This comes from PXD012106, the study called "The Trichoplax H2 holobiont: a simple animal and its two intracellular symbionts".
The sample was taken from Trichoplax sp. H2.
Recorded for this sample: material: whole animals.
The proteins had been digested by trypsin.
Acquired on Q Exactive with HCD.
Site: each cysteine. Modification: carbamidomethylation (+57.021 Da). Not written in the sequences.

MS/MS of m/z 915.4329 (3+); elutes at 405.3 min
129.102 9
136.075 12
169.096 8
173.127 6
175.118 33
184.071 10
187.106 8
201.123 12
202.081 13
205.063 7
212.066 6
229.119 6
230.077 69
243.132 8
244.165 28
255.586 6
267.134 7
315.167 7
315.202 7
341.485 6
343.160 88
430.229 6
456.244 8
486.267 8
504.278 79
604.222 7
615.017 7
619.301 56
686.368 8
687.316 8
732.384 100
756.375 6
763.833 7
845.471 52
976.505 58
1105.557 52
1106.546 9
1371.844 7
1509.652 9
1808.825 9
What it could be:
  NDILCAIHTNGDDSIEMILDSIER: 0.99
Modified residues: only the fixed ones
Theoretical neutral mass: 2743.2793 Da
Precursor mass error: -0.9 ppm
Bonds covered: 12 of 23
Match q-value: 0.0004
Observed mass: 2743.277 Da
Ion assignments: 173.13 (int(SI-CO)), 175.12 (y1), 201.12 (int(SI)), 202.08 (a2), 212.07 (b2-H2O), 229.12 (int(DI)), 230.08 (b2), 243.13 (int(IE)), 315.17 (a3), 343.16 (b3), 456.24 (b4), 486.27 (y4-H2O), 504.28 (y4), 619.30 (y5), 687.32 (b6), 732.38 (y6), 763.83 (b14^2), 845.47 (y7), 976.51 (y8), 1105.56 (y9)